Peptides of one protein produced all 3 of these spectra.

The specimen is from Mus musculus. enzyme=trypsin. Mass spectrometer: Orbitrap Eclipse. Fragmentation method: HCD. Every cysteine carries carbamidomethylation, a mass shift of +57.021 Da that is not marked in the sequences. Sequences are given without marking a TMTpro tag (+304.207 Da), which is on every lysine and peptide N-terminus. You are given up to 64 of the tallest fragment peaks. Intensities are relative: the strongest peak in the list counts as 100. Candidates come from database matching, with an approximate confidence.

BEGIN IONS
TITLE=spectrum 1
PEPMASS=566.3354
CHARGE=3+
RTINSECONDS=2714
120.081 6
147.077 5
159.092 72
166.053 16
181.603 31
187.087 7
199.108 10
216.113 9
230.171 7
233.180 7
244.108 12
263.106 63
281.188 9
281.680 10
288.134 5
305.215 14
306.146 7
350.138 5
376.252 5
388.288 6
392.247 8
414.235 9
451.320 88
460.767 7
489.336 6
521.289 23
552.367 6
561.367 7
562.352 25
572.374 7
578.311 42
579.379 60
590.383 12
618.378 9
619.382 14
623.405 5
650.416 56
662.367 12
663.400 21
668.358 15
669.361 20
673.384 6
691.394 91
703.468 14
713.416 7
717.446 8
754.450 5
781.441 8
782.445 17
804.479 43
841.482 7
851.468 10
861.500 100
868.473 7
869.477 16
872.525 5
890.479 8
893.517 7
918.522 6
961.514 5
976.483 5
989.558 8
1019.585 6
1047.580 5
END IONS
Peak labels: 159.092 = imm. W, 216.113 = int GW-CO, 244.108 = int GW, 281.680 = y2-NH3++, 305.215 = cleaved tag, 392.247 = b1, 451.320 = y1, 521.289 = b2, 561.367 = y2-H2O, 562.352 = y2-NH3, 578.311 = b3, 579.379 = y2, 650.416 = y3, 663.400 = a4, 673.384 = b4-H2O, 691.394 = b4, 804.479 = b5, 861.500 = b6, 893.517 = y5, 1019.585 = a7, 1047.580 = b7
Candidate: SEGLLGWAQK
Probability: 0.99
Could also be: none

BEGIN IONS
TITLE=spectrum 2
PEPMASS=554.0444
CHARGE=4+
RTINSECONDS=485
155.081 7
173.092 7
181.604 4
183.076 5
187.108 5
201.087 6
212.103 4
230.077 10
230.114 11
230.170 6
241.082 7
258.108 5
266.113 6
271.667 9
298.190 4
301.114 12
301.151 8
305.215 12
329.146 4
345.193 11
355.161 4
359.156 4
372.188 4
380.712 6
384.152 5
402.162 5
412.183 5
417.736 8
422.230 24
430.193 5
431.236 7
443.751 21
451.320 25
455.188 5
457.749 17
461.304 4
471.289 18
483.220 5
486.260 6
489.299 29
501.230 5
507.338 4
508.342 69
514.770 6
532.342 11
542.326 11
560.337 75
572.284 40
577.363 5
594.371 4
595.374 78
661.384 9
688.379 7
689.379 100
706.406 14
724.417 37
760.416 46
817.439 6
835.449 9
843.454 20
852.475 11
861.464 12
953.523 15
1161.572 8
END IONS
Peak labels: 155.081 = int AT-H2O, 173.092 = int AT, 183.076 = int AE-H2O, 201.087 = int AE, 212.103 = int TQ-H2O, 230.077 = int GGD, 230.114 = int TQ, 258.108 = int QE, 298.190 = y3++, 301.114 = int AGGD, 301.151 = int ATAG, 305.215 = cleaved tag, 329.146 = int GGDV, 359.156 = int TQE, 402.162 = int QESG, 417.736 = y5-H2O++, 451.320 = y1, 461.304 = a2, 471.289 = b2-H2O, 489.299 = b2, 508.342 = y2, 532.342 = a3, 542.326 = b3-H2O, 560.337 = b3, 577.363 = y3-H2O, 595.374 = y3, 661.384 = a4, 689.379 = b4, 706.406 = y4-H2O, 724.417 = y4, 760.416 = b5, 835.449 = y5-NH3, 843.454 = b6-H2O, 852.475 = y5, 861.464 = b6, 953.523 = y6, 1161.572 = b10
Candidate: PSAEATAGGDVTQESGK
Probability: 0.99
Could also be: none

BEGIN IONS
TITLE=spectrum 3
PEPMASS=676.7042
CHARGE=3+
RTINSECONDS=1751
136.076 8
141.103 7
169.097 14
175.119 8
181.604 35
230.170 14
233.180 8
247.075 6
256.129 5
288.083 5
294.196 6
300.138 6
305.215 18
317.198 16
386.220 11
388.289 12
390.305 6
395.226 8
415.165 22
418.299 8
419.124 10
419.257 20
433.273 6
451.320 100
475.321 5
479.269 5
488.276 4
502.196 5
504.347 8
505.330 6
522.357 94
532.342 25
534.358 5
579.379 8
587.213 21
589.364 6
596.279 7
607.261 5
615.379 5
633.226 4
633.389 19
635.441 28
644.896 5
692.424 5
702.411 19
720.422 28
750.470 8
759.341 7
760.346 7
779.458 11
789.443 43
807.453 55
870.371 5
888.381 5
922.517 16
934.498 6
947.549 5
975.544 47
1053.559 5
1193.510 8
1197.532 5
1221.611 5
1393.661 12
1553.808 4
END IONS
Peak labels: 141.103 = int PA-CO, 169.097 = int PA, 247.075 = int MN[Deamidated], 256.129 = int SPA, 288.083 = int N[Deamidated]GD, 300.138 = int PAM, 305.215 = cleaved tag, 415.165 = int PAMN[Deamidated], 419.124 = int MN[Deamidated]GD, 419.257 = b1, 451.320 = y1, 504.347 = a2, 505.330 = y2-NH3, 522.357 = y2, 532.342 = b2, 587.213 = int PAMN[Deamidated]GD, 615.379 = b3-H2O, 633.389 = b3, 635.441 = y3, 692.424 = a4, 702.411 = b4-H2O, 720.422 = b4, 750.470 = y4, 779.458 = a5, 789.443 = b5-H2O, 807.453 = b5, 922.517 = y6, 947.549 = a7, 975.544 = b7, 1053.559 = y7, 1221.611 = b9, 1393.661 = b11
Candidate: NLTSSPAMN[Deamidated]GDLAK
Probability: 0.98
Could also be: none

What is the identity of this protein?
182 kDa tankyrase-1-binding protein (Tnks1bp1, P58871).